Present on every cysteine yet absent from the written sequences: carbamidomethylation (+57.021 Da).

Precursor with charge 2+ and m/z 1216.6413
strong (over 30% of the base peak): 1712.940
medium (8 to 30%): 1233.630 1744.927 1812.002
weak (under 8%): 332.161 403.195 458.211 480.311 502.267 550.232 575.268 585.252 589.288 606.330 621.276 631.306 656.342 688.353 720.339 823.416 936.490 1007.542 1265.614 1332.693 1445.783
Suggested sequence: W(diox)AM(ox)LAVPGILVPEALGYGNWVK
How sure: toss-up
Neutral mass: 2431.268 Da
Ion assignments:
  823.42 y7
  936.49 y8
  1007.54 y9
  1233.63 y11
  1332.69 y12
  1445.78 y13
  1712.94 y16
  1812.00 y17
  550.23 b4
  621.28 b5
  720.34 b6
  656.34 b6-CH4SO
  631.31 PEALGY internal

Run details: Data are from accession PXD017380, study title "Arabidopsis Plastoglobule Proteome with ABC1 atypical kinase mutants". The sample material stems from Arabidopsis thaliana. The sample: strain: Col-0; time: 2.5 weeks growth; medium: soil, 16 hour photoperiod. The enzyme used for digestion was trypsin. These spectra were measured on Q Exactive.